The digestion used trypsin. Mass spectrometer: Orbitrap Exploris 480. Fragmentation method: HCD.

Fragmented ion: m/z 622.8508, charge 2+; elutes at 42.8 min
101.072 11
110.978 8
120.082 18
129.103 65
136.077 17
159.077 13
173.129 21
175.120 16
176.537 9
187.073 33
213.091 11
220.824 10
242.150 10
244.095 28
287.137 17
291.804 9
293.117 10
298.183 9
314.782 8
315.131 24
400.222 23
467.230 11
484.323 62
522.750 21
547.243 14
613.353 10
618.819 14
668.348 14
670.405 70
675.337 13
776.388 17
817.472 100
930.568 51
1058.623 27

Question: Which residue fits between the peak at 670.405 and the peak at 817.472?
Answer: A gap of 147.067 fits phenylalanine (F), residue mass 147.068.

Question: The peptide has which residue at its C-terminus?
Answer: R, arginine.

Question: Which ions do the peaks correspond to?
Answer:
mz,ion
175.12,y1 +R
484.32,y4 +PVL
670.41,y5 +W
817.47,y6 +F
930.57,y7 +L
1058.62,y9 +GA
187.07,b2 +GE
244.10,b3 +G
315.13,b4 +A
159.08,a2
287.14,a4
242.15,GAL internal
120.08,Imm-F

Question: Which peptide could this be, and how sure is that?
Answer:
  GEGALFWPVLR [strong]

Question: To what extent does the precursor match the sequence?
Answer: The theoretical value, m/z 622.8429, yields a relative error of +12.6 ppm.

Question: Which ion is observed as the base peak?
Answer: The identity of the m/z 817.472 peak is y6: the last 6 residues (FWPVLR), charge 1+.

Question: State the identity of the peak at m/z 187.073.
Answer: m/z 187.073 is assigned as b2, that is, the first 2 residues (GE), charge 1+.